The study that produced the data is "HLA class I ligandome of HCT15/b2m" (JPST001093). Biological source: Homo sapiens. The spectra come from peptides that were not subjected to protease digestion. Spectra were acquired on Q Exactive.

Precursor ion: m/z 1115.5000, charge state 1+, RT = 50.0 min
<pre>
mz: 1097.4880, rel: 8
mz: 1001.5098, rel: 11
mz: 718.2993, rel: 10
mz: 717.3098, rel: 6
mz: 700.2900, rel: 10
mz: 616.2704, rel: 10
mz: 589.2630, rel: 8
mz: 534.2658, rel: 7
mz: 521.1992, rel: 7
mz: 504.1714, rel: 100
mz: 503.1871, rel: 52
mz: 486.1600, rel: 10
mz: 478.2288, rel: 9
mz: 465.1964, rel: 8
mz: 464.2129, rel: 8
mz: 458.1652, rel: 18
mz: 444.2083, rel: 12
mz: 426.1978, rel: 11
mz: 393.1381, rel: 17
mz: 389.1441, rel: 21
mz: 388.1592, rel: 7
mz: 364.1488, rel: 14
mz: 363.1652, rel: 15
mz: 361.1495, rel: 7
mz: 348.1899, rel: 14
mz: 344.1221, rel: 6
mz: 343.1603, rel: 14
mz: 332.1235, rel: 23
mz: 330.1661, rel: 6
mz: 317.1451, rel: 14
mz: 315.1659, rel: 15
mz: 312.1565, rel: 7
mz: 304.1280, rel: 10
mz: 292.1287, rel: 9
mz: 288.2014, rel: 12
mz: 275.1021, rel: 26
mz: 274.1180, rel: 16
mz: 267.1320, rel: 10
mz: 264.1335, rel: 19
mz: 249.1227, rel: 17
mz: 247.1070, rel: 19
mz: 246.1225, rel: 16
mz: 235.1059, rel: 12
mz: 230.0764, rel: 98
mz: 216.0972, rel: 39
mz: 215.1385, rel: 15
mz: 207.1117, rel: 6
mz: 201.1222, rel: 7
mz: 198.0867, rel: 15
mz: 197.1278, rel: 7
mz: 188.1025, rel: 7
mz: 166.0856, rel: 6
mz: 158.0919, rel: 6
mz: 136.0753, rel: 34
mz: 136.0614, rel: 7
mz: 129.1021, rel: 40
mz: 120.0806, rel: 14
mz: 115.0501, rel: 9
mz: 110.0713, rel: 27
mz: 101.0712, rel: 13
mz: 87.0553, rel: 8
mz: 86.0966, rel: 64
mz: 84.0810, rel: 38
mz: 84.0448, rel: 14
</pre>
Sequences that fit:
- QYGGDLTNTF, high, 90%
Calculated mass: 1114.4931 Da
Error: -0.3 ppm
Share of listed intensity explained: 53%
Protein match: Integrin alpha-2 (ITGA2, P17301)
Protein positions: 244-253
Protein's organism: Homo sapiens
Stretches of unproven order: Q1-Y2, G3-D5, L6-N8
Labelled peaks: immonium Q-NH3 84.04, immonium L/I 86.10, immonium N 87.06, a1 101.07, immonium F 120.08, immonium Y 136.08, y1 166.09, internal GGD 230.08, y2-H2O 249.12, a2 264.13, y2 267.13, b2 292.13, internal DLT-H2O 312.16, internal TNT 317.15, internal DLT 330.17, internal GGDL 343.16, y3-H2O 363.17, internal YGGD 393.14, internal DLTN 444.21, y4-H2O 464.21, b5-H2O 503.19, b5-NH3 504.17, b5 521.20, b6-H2O 616.27, b7-H2O 717.31, b7-NH3 718.30, parent-H2O 1097.49